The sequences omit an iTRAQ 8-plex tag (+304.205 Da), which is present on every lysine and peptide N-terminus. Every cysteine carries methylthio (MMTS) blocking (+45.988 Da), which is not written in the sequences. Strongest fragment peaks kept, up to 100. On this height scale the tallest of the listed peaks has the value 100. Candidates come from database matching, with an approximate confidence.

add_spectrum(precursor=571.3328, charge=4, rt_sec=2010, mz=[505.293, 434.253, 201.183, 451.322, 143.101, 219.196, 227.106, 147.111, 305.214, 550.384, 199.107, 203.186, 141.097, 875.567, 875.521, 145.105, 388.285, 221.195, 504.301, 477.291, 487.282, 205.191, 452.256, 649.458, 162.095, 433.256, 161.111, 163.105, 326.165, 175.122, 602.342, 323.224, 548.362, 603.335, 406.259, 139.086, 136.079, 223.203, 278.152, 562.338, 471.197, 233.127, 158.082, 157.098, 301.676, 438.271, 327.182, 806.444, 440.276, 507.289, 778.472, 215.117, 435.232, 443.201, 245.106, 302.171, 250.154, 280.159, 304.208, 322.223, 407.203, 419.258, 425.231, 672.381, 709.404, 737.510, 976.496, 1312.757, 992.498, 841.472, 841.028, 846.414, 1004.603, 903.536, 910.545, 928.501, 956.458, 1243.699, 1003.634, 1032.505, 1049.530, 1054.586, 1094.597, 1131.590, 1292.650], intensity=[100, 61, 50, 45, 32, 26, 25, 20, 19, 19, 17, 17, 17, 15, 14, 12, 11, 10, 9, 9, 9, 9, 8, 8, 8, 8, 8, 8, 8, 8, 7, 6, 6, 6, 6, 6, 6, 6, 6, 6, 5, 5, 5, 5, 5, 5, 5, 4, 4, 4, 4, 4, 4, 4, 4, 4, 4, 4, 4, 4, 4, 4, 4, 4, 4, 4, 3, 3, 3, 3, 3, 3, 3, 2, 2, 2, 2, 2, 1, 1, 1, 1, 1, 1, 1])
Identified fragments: 451.322 (y(1) +K) | 550.384 (y(2) +V) | 649.458 (y(3) +V) | 875.567 (y(5) +PE) | 438.271 (y(5)^2) | 434.253 (b(1) +E) | 505.293 (b(2) +A) | 602.342 (b(3) +P) | 487.282 (b(2)-H2O) | 406.259 (a(1)) | 477.291 (a(2)) | 305.214 (intact tag)
Proposed peptide: EAPPM[Oxidation]EKPEVVK (secure)
Modifications: oxidation on M5
Theoretical neutral mass: 2281.3120 Da
Share of listed intensity explained: 37%
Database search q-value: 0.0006
Protein's organism: Homo sapiens
Neutral mass: 2281.302 Da
Residues whose order the peaks leave open: P4-K7, P8-E9

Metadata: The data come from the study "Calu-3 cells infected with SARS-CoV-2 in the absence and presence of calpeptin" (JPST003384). The sample derives from Homo sapiens. Experimental condition: strain: Calu-3; material: cells. Enzyme: trypsin. Instrument used: TripleTOF 5600.